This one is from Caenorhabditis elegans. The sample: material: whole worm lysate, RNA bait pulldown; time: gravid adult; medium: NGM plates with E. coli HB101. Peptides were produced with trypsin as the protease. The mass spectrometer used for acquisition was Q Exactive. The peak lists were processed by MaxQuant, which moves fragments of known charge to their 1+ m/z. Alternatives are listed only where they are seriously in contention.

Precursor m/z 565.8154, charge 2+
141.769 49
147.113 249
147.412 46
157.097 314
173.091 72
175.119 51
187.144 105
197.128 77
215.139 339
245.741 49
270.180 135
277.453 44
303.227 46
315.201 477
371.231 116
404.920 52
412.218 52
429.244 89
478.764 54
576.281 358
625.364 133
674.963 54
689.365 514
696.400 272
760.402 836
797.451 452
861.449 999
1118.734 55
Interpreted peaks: 147.11 = y1+, 315.20 = y3+, 429.24 = y4+, 576.28 = y5+, 689.37 = y6+, 760.40 = y7+, 861.45 = y8+, 157.10 = b2+, 270.18 = b3+, 371.23 = b4+, 412.22 = y4-NH3+, 625.36 = y6-CH4SO+, 696.40 = y7-CH4SO+, 797.45 = y8-CH4SO+, 478.76 = y9-H2O++, 173.09 = int(TA), 187.14 = int(LT-CO), 197.13 = int(LT-H2O), 215.14 = int(LT)
Best match: GVLTALM[+15.9949]NPAK
Certainty: firm, 99%
Mods: oxidation on M7 | Formula: C49H87N13O15S | Bond coverage: 8 of 10 | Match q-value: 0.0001 | From protein: Saccharopine dehydrogenase (aass-1, U4PFH6) | Location: 684-694 | Species: Caenorhabditis elegans | Neutral mass: 1129.616 Da